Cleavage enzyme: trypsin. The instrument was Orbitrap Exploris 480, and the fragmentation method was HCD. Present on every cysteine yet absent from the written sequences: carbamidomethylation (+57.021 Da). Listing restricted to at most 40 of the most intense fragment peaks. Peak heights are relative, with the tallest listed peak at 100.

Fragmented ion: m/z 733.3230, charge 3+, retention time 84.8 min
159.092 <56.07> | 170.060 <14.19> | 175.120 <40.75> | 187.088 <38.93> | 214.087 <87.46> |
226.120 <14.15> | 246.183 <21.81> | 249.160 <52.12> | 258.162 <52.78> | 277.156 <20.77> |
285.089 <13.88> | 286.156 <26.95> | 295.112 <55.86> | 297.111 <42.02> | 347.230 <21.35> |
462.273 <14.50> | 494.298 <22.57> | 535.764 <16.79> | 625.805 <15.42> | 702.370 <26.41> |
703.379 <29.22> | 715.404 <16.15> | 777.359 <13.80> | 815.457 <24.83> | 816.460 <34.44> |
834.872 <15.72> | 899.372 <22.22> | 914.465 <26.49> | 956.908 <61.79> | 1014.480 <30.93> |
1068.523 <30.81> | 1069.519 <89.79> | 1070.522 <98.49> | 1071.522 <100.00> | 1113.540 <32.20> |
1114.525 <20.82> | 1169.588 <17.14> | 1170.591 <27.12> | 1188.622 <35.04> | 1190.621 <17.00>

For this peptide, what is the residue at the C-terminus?
Lysine (K)

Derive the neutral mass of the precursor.
Evaluating 3 × (m/z − 1.00728) gives 2196.947 Da.

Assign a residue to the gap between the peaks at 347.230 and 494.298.
Spacing 147.068 -> phenylalanine (F), residue mass 147.068.

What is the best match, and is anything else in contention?
VWDEDDTSHVCCSIFTVK (prob. 99%)

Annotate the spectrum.
159.092: Imm-W, 246.183: y2, 258.162: a2, 286.156: b2, 347.230: y3, 494.298: y4, 625.805: y10²⁺, 777.359: y13²⁺, 834.872: y14²⁺, 956.908: y16²⁺, 1014.480: y8, 1113.540: y9

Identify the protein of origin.
MD-2-related lipid-recognition protein 2 (ML-2, A0A6G7K3Y0), residues 134 to 151.

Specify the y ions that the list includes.
y2, y3, y4, y8, y9, y10, y13, y14 and y16.

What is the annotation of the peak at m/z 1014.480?
The ion y8 accounts for m/z 1014.480: the last 8 residues (CCSIFTVK), charge 1+.